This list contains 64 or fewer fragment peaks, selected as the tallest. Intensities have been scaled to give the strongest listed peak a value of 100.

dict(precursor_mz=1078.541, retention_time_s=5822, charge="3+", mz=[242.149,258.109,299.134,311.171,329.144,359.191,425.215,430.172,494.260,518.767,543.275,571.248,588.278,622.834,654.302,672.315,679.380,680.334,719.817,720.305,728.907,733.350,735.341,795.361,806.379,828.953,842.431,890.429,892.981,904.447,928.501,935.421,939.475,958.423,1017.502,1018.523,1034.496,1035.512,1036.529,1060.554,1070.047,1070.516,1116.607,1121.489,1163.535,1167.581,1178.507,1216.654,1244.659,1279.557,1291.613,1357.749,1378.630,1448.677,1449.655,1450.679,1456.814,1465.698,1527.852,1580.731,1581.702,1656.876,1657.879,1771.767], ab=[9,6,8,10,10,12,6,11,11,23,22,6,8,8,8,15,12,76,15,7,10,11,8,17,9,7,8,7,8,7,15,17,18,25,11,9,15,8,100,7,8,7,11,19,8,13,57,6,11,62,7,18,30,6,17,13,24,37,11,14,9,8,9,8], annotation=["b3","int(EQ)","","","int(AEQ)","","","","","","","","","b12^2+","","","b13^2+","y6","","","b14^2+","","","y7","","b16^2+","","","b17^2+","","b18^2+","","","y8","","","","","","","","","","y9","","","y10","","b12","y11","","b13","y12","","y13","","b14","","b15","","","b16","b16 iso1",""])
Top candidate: AGLVGPELHEQLLVAEQAVTGYYDPFSSSR [very likely]
PTMs: none
Chemical formula: C145H221N37O47
Calculated mass: 3232.6041 Da
Backbone bonds with an ion: 14 of 29
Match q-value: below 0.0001
From protein: Epiplakin (Eppk1, Q8R0W0)
Protein's organism: Mus musculus
Observed mass: 3232.601 Da
Order not fixed by the main ion series: A1-L3, V4-L12, P25-R30
Probably co-isolated: NPVNYFAEVEQM[Oxidation]AFDPSNMPPGIEPSPDK, 3+, precursor 1079.49. Ions: b3 311.171, y3 359.191, b4 425.215, y5 543.275, b5 588.278, y6 672.315, b6 735.341, b7 806.379, b8 935.421, y9 939.475, b9 1034.496, y10 1036.529, b10 1163.535, y14 1465.698, y15 1580.731, b15 1771.767

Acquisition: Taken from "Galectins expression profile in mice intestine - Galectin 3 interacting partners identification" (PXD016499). The analysed material came from Mus musculus. Proteolytic enzyme: trypsin. The data were collected using HCD fragmentation.